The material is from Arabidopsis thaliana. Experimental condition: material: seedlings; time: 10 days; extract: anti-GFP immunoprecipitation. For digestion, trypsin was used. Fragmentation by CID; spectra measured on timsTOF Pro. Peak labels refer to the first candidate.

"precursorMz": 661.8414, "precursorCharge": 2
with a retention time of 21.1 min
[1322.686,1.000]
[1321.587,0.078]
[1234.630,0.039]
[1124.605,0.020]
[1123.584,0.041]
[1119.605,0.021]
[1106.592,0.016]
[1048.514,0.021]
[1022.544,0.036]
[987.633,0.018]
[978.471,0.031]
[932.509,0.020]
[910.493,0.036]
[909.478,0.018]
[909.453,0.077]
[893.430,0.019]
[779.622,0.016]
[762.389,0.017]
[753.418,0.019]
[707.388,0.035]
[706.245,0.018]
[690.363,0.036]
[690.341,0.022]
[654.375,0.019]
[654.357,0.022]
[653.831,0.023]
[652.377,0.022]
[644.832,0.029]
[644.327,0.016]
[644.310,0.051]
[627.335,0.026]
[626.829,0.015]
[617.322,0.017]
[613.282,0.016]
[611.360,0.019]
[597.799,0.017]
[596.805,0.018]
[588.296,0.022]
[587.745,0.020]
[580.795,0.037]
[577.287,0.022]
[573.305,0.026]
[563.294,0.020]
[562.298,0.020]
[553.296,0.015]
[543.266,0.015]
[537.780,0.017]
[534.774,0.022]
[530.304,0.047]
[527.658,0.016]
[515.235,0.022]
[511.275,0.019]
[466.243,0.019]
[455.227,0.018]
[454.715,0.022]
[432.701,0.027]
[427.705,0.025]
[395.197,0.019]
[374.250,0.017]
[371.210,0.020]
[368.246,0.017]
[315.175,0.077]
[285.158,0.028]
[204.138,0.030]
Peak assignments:
204.138,y2
315.175,y3-H2O
455.227,y8++
553.296,y10-H2O++
562.298,y10++
617.322,y11-H2O++
690.363,y6-NH3
707.388,y6
909.453,y8
1022.544,y9
1123.584,y10
1234.630,y11-NH3
1322.686,precursor
Sequences that fit:
- AQTLSDRFAEGK (90%)
Mods: none
Formula: C56H91N17O20
Calculated mass: 1321.6626 Da
Precursor error: +4.2 ppm
Bond coverage: 5 of 11
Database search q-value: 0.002
Stretches of unproven order: A1-Q2, S5-D6, R7-E10, G11-K12